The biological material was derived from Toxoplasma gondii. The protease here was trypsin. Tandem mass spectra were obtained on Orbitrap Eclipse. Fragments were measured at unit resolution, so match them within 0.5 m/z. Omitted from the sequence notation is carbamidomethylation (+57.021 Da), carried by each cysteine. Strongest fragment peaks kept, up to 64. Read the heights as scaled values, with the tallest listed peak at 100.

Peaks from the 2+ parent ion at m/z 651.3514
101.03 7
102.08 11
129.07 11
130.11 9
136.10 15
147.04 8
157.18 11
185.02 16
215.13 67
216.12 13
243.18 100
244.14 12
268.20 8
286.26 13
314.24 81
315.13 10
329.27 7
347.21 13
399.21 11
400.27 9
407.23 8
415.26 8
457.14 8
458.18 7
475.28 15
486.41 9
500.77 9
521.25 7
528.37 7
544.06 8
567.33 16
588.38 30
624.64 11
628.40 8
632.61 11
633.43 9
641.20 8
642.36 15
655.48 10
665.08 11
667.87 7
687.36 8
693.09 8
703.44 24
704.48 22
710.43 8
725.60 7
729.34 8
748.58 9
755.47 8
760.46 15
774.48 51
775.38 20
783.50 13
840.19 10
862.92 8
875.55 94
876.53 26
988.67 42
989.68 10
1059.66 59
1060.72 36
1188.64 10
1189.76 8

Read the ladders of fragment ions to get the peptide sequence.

The neutral mass is 1300.688 Da for the 2+ precursor at m/z 651.3514.

The y series is read from the C-terminus and starts from water plus a proton (19.018):
y1 147.04: +128.02 = K/Q
y3 347.21: +200.17 = a gap that may be A + E, or L/I + S, or T + V (this step gives no order)
y4 475.28: +128.07 = K/Q
y5 588.38: +113.10 = L/I
y6 703.44: +115.06 = D
y7 774.48: +71.04 = A
y8 875.55: +101.07 = T
y9 988.67: +113.12 = L/I
y10 1059.66: +70.99 = A
y11 1188.64: +128.98 = E
From the final y ion to the full peptide (MH+): 113.06 = L/I

In the b series, reading runs from the N-terminus and begins at a proton (1.007):
b2 243.18: +242.17 = a gap that may be E + L/I, or K/Q + N (this step gives no order)
b3 314.24: +71.06 = A
b5 528.37: +214.13 = a gap that may be D + V, or L/I + T (this step gives no order)

These singly charged ions give only part of the sequence: LEALTADL(K/Q)<gap 200.17>(K/Q). Each L may be isoleucine.

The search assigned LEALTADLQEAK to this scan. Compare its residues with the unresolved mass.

- EA: calculated 200.080, observed 200.17
Its calculated mass is 1300.687 Da, and the precursor gives 1300.688.

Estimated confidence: high, 99%
Fragment matches:
129.07: y1-H2O
147.04: y1
215.13: a2
243.18: b2
286.26: a3
314.24: b3
329.27: y3-H2O
347.21: y3
475.28: y4
521.25: y10-H2O++
528.37: b5
588.38: y5
642.36: p-H2O++
703.44: y6
774.48: y7
775.38: y7 isotope
875.55: y8
876.53: y8 isotope
988.67: y9
989.68: y9 isotope
1059.66: y10
1060.72: y10 isotope
1188.64: y11
1189.76: y11 isotope